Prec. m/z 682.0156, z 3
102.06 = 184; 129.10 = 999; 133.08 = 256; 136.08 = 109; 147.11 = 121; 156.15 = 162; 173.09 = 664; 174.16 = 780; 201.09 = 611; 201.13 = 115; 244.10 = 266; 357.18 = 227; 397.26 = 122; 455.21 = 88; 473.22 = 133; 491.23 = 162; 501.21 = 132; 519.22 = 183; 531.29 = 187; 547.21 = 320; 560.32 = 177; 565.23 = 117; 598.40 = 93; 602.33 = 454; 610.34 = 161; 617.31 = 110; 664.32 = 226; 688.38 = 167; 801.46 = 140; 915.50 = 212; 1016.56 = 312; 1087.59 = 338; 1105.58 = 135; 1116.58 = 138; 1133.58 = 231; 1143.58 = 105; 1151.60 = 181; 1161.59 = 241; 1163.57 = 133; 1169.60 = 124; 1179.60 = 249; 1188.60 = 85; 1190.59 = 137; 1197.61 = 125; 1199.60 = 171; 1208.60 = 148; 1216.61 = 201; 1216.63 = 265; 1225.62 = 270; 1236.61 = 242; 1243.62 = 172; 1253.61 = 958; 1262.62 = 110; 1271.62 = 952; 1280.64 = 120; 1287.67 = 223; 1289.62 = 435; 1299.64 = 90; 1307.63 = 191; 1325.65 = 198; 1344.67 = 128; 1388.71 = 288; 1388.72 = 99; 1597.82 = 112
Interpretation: AELDQVTAEATNLQYHLK [secure]
Modified residues: none | Elemental formula: C89H142N24O31 | Calculated mass: 2043.0273 Da | Bond coverage: 12 of 17 | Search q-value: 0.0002 | Order not shown by the fragments: A1-E2, L3-V6, H16-L17
Peak identities:
mz,ion
102.06,immonium E
129.10,y1-H2O+
136.08,immonium Y
147.11,y1+
173.09,a2+
201.09,b2+
357.18,internal-LDQ
397.26,y3+
560.32,y4+
688.38,y5+
801.46,y6+
915.50,y7+
1016.56,y8+
1087.59,y9+
1199.60,y10-NH3+
1216.63,y10+
1287.67,y11+
1388.71,y12+
1597.82,y14-H2O+

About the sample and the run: Enzyme: trypsin.